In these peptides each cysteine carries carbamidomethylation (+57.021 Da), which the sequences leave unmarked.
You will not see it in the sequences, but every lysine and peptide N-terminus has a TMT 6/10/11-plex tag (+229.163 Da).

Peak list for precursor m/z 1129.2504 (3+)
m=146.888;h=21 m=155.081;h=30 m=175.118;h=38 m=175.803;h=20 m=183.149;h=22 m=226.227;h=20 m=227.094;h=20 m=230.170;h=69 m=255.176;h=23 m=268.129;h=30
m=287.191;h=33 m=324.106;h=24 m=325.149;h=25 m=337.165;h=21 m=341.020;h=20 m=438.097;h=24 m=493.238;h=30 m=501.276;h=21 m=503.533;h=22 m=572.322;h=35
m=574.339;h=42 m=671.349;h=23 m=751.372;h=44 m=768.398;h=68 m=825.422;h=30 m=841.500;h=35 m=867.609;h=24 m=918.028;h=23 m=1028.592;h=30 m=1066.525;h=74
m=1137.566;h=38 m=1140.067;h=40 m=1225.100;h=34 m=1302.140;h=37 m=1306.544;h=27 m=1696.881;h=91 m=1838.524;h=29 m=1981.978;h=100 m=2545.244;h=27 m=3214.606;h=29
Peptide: GLTGP[+15.9949]IGP[+15.9949]P[+15.9949]GPAGAP[+15.9949]GDKGEAGPSGPP[+15.9949]GPTGAR (20%) / GLTGP[+15.9949]IGPP[+15.9949]GP[+15.9949]AGAP[+15.9949]GDKGEAGPSGPP[+15.9949]GPTGAR (15%)
Too few site-determining ions to place the modification firmly.
What each peak is (first sequence): y1 at 175.118, y5 at 501.276, y7 at 671.349, y8 at 768.398, y9 at 825.422, y12 at 1066.525, y13 at 1137.566, y26 at 2545.244, b1 at 287.191, b7 at 841.500, y8-NH3 at 751.372, int P[+15.9949]GP at 268.129, int GPP[+15.9949]G at 325.149, cleaved tag at 230.170

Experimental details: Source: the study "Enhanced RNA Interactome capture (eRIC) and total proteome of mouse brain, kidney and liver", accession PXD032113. The material is from Mus musculus. Organ cryosections UV-crosslinked (254 nm) or not, lysed, poly(A) RNPs captured on LNA2.T beads and RNase-eluted; SP3 digestion, TMT10plex labelling, high-pH fractionation; nano-LC C18 on Orbitrap Fusion Lumos, positive DDA. Experimental condition: strain: C57BL/6J; genotype: wild type. The digestion used trypsin. Analysis was carried out on Orbitrap Fusion Lumos.